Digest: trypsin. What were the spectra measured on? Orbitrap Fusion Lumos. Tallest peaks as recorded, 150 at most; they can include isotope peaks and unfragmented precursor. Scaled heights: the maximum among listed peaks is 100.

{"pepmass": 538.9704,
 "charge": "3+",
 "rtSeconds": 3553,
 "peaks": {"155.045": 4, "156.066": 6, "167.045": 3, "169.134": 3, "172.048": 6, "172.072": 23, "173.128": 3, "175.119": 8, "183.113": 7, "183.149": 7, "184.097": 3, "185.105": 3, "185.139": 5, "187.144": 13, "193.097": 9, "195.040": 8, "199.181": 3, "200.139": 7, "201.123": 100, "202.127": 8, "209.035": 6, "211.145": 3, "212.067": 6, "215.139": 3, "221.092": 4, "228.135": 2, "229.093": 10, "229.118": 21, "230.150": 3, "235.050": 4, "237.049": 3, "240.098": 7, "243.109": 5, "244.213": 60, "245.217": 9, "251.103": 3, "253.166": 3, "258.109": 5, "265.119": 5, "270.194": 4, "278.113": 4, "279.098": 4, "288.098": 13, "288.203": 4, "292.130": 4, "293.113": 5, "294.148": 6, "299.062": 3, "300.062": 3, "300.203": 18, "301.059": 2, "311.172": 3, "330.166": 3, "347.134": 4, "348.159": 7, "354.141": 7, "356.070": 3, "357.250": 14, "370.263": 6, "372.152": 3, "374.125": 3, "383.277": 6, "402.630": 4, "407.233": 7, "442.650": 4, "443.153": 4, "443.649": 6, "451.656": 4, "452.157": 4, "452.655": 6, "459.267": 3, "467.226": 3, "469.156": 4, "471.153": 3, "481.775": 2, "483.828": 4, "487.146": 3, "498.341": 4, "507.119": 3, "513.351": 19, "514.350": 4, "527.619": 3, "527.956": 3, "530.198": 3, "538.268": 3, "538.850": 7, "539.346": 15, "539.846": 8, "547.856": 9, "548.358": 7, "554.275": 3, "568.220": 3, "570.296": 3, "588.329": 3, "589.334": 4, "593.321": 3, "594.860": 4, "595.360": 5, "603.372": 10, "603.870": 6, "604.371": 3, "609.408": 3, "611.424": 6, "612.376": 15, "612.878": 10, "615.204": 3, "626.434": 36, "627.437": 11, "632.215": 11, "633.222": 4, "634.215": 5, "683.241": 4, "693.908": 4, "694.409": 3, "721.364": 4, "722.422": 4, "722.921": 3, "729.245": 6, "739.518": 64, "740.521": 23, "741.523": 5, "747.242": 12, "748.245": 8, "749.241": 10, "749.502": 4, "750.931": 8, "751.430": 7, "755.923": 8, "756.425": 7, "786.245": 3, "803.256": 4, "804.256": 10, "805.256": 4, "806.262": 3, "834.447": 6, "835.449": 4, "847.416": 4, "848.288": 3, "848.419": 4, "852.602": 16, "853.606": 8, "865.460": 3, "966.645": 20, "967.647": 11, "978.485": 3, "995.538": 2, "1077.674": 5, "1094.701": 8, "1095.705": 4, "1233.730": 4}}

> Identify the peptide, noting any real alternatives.
NGGYEQNILLRPLK
Confidence: 99%

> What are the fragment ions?
739.518 (y6); 626.434 (y5); 172.072 (b2); 740.521 (y6 isotope); 966.645 (y8); 513.351 (y4); 852.602 (y7); 612.376 (y10++); 357.250 (y3); 627.437 (y5 isotope); 967.647 (y8 isotope); 229.093 (b3); 612.878 (y10++ isotope); 603.372 (y10-H2O++); 547.856 (y9++); 1094.701 (y9); 750.931 (y13++); 853.606 (y7 isotope); 548.358 (y9++ isotope); 751.430 (y13++ isotope); 354.141 (EQN-H2O internal); 370.263 (y6++); 603.870 (y10-H2O++ isotope); 212.067 (b3-NH3); 383.277 (LLR internal); 1077.674 (y9-NH3); 741.523 (y6 2nd isotope); 155.045 (b2-NH3); 483.828 (y8++); 1095.705 (y9 isotope); 278.113 (GGY internal); 514.350 (y4 isotope); 722.422 (y12++); 693.908 (y11++); 694.409 (y11++ isotope); 372.152 (EQN internal); 609.408 (y5-NH3); 604.371 (y10-H2O++ 2nd isotope); 722.921 (y12++ isotope)